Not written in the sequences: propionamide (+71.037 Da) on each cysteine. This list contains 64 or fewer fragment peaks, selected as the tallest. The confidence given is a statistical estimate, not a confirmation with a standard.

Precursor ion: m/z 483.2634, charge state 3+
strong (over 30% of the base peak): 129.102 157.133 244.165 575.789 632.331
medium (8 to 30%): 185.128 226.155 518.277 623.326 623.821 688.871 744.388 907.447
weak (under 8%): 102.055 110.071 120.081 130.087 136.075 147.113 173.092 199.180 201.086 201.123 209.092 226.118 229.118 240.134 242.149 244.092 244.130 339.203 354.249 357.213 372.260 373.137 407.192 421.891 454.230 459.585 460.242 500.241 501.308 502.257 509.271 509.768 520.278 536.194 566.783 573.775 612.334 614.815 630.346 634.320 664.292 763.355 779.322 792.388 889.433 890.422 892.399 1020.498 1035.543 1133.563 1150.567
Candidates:
* ALLDKYNEEKPK [99%]
PTMs: none; Formula: C65H106N16O21; Theoretical neutral mass: 1446.7718 Da; Precursor error: -2.4 ppm; Intensity explained: 90%; Protein: Catalase (CAT, P00432); Species: Bos taurus; Residues the ladder does not order: none
Marked peaks: [(147.113, "y1 +K"), (244.165, "y2 +P"), (372.260, "y3 +K"), (501.308, "y4 +E"), (630.346, "y5 +E"), (744.388, "y6 +N"), (907.447, "y7 +Y"), (454.230, "y7++"), (1035.543, "y8 +K"), (518.277, "y8++"), (1150.567, "y9 +D"), (575.789, "y9++"), (632.331, "y10++ +L"), (421.891, "y10+++"), (688.871, "y11++ +L"), (459.585, "y11+++"), (185.128, "b2 +AL"), (129.102, "y1-H2O"), (130.087, "y1-NH3"), (226.155, "y2-H2O"), (354.249, "y3-H2O"), (242.149, "y4-H2O++"), (612.334, "y5-H2O"), (889.433, "y7-H2O"), (890.422, "y7-NH3"), (509.271, "y8-H2O++"), (509.768, "y8-NH3++"), (566.783, "y9-H2O++"), (623.326, "y10-H2O++"), (623.821, "y10-NH3++"), (157.133, "a2"), (201.123, "int. LD-CO"), (229.118, "int. LD"), (244.092, "int. NE"), (244.130, "int. DK"), (357.213, "int. LDK"), (373.137, "int. NEE"), (407.192, "int. DKY"), (520.278, "int. LDKY"), (536.194, "int. YNEE"), (102.055, "imm(E)"), (136.075, "imm(Y)")]

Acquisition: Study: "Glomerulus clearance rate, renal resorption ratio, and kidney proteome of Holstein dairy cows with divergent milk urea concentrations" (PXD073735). Species sampled: Bos taurus. Sample details: strain: German Holstein; material: kidney cortex and medulla; medium: total mixed ration, 15% crude protein. The proteins underwent trypsin digestion. Acquisition was done on Q Exactive HF.